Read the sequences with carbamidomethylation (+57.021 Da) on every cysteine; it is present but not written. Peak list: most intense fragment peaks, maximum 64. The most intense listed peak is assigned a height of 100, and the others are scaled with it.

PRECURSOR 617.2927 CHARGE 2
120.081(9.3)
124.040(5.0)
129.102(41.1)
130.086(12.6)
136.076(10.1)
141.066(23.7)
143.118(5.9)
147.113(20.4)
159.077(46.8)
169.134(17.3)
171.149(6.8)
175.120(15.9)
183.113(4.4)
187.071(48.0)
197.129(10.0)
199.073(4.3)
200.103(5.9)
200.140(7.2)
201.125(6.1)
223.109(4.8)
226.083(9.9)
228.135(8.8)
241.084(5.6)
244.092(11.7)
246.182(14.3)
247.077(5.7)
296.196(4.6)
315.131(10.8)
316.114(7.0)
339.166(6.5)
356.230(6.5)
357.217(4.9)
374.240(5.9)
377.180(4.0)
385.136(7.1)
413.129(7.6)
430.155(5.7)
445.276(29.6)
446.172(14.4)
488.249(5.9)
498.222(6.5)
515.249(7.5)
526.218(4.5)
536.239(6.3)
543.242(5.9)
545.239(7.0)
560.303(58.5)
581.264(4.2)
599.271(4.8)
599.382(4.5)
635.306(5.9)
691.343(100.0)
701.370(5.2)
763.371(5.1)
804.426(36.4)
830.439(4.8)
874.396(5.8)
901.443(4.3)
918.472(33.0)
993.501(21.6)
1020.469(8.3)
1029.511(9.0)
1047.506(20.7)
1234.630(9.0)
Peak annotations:
y1+	147.113
y2+	246.182
y3+	374.240
y4+	445.276
y5+	560.303
y6+	691.343
y7+	804.426
y8+	918.472
y9+	1047.506
b2+	187.071
b3+	316.114
b4+	430.155
b5+	543.242
y1-H2O+	129.102
y1-NH3+	130.086
y3-H2O+	356.230
y3-NH3+	357.217
y8-NH3+	901.443
y9-H2O+	1029.511
b4-NH3+	413.129
b5-NH3+	526.218
a2+	159.077
a5+	515.249
internal-AQ	200.103
internal-NL-CO	200.140
internal-EN-H2O	226.083
internal-NL	228.135
internal-EN	244.092
internal-DAQ	315.131
internal-MDAQ	446.172
Candidates, best first:
1) GEENLMDAQVK | 99%
Modifications: none | Formula: C50H84N14O20S | Explained intensity: 70% | Cleavages seen: 9 of 10 | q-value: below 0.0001 | Taxon: Homo sapiens | Precursor neutral mass: 1232.571 Da | Stretches of unproven order: G1-E2

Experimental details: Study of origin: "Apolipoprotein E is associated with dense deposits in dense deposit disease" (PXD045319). The sample comes from Homo sapiens. Conditions of this sample: material: laser-microdissected glomeruli (FFPE kidney biopsy). The sample was digested using trypsin.